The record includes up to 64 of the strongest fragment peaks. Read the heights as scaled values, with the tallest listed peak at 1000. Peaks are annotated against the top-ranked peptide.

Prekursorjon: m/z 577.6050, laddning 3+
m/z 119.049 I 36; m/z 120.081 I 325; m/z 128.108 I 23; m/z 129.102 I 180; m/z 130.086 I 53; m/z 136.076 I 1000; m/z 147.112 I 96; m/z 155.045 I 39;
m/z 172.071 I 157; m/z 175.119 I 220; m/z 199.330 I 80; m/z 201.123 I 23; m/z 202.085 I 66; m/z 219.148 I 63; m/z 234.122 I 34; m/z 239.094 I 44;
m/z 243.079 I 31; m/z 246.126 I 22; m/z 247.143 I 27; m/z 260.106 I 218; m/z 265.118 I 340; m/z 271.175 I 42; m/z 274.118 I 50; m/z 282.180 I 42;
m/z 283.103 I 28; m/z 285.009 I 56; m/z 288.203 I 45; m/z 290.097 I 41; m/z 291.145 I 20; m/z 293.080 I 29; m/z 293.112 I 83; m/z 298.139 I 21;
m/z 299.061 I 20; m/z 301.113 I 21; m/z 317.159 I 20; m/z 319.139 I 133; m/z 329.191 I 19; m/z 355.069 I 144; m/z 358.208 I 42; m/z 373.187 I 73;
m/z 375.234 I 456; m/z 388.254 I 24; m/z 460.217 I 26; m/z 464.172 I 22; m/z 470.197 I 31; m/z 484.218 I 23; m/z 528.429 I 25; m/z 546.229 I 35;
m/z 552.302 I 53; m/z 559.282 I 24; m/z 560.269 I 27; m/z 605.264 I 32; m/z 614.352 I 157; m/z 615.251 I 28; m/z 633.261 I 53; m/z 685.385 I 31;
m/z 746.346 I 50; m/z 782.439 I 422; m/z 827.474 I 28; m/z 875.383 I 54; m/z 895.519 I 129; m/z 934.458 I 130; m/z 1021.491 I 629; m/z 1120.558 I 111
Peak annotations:
mz,ion
120.081,imm F
129.102,y1-H2O
130.086,y1-NH3
136.076,imm Y
147.112,y1
172.071,internal GN
219.148,internal FV-CO
247.143,internal FV
265.118,a2
283.103,internal EGN-H2O
293.112,b2
301.113,internal EGN
319.139,internal GNF
464.172,b4
552.302,y4
934.458,y8
1021.491,y9
1120.558,y10
Likeliest peptide: YEGNFVSGTSHYLEK
Probability: 0.99
Mods: none
Theoretical neutral mass: 1729.7948 Da
Precursor mass error: -0.9 ppm
Order taken from the database: Y1-E2, G3-N4, G8-H11, Y12-E14
Further peaks fit a co-eluting peptide: VC(+57.02)LPAPEAGIK (2+), giving b2 260.106, b3 373.187, y4 388.254, y6 614.352, y7 685.385, y8 782.439, y9 895.519

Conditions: In terms of species, the sample is from Schistosoma mansoni. Sample conditions: material: esophageal fragment of adult worm; time: adult, 45 days after mouse infection. Protease used: trypsin. Mass spectrometer: Q Exactive HF.